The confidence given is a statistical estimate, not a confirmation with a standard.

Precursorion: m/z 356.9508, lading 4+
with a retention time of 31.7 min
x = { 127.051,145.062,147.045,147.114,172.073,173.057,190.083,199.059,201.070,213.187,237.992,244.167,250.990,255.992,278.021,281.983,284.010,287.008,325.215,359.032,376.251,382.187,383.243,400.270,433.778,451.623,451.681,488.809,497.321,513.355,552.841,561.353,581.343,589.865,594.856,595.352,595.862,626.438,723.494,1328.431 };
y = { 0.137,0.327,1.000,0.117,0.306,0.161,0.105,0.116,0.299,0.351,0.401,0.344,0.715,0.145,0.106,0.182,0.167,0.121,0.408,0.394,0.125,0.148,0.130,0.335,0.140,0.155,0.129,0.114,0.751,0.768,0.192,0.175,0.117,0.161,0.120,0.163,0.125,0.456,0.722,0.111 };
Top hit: MN[Deamidated]GQNRPLIRPK, confident, 99%
Precursor mass error: +1.6 ppm | Explained intensity: 39% | Bonds covered: 9 of 11 | Protein's organism: Homo sapiens | Measured neutral mass: 1423.774 Da | Order not shown by the fragments: M1-N2, N5-R6
Labelled peaks: y1 147.11, y2 244.17, y3 400.27, y4 513.36, y5 626.44, y6 723.49, y8^2+ 497.32, y9^2+ 561.35, y10^2+ 589.87, y3-NH3 383.24, y8-NH3^2+ 488.81, y9-NH3^2+ 552.84

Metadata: The sample is from Homo sapiens. enzyme=trypsin. Fragmentation = HCD.